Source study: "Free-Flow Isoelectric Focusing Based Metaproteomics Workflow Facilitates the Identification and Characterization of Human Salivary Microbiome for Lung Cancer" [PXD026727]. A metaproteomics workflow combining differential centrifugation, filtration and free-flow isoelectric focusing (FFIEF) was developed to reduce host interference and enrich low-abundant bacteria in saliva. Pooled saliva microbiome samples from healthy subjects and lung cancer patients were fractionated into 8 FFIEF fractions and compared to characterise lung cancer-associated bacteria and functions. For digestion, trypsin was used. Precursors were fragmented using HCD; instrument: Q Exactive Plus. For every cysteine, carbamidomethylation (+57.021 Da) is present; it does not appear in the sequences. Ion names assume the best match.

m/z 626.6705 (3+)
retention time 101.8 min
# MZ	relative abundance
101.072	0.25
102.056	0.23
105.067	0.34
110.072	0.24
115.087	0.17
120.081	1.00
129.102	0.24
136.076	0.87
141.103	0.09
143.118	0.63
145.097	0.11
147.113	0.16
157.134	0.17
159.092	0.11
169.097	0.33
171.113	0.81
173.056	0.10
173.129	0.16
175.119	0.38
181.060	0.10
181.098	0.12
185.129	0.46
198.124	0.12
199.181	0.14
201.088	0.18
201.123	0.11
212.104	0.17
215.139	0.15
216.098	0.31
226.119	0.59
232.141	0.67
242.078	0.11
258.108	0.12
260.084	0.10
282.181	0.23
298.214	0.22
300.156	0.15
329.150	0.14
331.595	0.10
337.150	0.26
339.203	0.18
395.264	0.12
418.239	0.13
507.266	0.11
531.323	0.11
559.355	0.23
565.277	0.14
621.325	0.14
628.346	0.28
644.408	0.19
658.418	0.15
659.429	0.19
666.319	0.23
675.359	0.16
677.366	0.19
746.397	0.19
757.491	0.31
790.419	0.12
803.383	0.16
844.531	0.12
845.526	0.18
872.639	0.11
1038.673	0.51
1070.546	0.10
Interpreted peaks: {"y1 +R": 175.119, "y2 +G": 232.141, "y5 +AFD": 565.277, "y6 +T": 666.319, "y7 +H": 803.383, "y9^2 +PL": 507.266, "y10 +G": 1070.546, "y13^2 +LGL": 677.366, "b2 +VA": 171.113, "b3 +E": 300.156, "y3-18": 329.150, "b6-17": 621.325, "a2": 143.118, "int. PQL": 339.203, "imm Q": 101.072, "imm E": 102.056, "imm H": 110.072, "imm F": 120.081}
Call: VAEPQLGLGPLHTAFDGR
Confidence: 99%
Mods: none
Molecular formula: C84H132N24O25
Calculated monoisotopic mass: 1876.9795 Da
Share of listed intensity explained: 38%
Bonds covered: 10 of 17
Precursor neutral mass: 1876.990 Da
Peptide ends: one end was not made by the enzyme